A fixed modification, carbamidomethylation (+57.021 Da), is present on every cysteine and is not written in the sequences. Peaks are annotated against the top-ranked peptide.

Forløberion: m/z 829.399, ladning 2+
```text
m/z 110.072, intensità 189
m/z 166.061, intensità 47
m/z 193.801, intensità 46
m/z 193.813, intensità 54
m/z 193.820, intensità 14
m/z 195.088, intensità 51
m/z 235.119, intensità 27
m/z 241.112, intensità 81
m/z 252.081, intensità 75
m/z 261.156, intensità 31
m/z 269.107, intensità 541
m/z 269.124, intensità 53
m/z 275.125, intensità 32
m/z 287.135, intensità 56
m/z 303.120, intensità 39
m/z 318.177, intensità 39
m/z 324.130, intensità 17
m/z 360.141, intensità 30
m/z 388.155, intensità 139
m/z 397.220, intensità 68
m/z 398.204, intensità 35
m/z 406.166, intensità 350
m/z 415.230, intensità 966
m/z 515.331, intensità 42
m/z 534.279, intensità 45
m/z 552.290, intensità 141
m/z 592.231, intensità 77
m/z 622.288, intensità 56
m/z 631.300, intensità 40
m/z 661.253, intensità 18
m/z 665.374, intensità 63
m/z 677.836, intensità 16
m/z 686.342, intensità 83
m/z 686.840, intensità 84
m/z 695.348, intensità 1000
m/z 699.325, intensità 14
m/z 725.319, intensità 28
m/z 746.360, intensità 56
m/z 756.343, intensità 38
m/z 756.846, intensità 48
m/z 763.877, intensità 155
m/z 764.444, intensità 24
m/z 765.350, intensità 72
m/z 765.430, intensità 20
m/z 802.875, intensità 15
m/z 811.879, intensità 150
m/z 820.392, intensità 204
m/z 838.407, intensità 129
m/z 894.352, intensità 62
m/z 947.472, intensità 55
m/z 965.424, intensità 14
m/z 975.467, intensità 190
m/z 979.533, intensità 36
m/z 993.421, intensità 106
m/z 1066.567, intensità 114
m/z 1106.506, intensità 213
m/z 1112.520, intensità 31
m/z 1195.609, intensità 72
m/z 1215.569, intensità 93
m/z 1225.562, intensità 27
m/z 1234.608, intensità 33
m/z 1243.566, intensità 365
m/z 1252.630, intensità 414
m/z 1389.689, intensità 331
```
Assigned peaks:
y2 +NK	261.156
y3 +G	318.177
y4 +P	415.230
y5 +H	552.290
y6 +L	665.374
y7 +V	764.444
y9 +SQ	979.533
y10 +S	1066.567
y11 +E	1195.609
y12 +G	1252.630
y13 +H	1389.689
y13 2+	695.348
y14 2+ +H	763.877
b2 +MH	269.107
b3 +H	406.166
b5 +GE	592.231
b8 +SSQ	894.352
b9 +V	993.421
b10 +L	1106.506
b11 +H	1243.566
b11 2+	622.288
b13 2+ +PG	699.325
b14 2+ +N	756.343
y4-H2O	397.220
y4-NH3	398.204
y12-H2O	1234.608
y13-H2O 2+	686.342
y13-NH3 2+	686.840
b3-H2O	388.155
b6-H2O	661.253
b11-H2O	1225.562
a2	241.112
a9	965.424
a11	1215.569
precursor-H2O 2+	820.392
internal HG	195.088
internal HP	235.119
internal PGN	269.124
internal HH	275.125
internal HGE	324.130
imm(H)	110.072
b14 2+ 13C	756.846
Ranked matches:
- MHHGESSQVLHPGNK [0.99]
Elemental formula: C69H108N24O22S
Intensity explained: 84%
Bond coverage: 13 of 14
Protein match: Alpha-1B-glycoprotein (A1BG, P04217)
Position in protein: 213-227

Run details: Sample origin: Homo sapiens. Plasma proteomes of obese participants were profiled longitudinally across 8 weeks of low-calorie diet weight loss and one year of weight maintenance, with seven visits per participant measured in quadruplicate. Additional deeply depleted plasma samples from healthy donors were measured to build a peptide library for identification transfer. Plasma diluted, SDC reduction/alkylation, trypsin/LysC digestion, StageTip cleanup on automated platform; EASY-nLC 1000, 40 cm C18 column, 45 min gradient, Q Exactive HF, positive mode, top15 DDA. Sample details: material: blood plasma. Frag. method: HCD.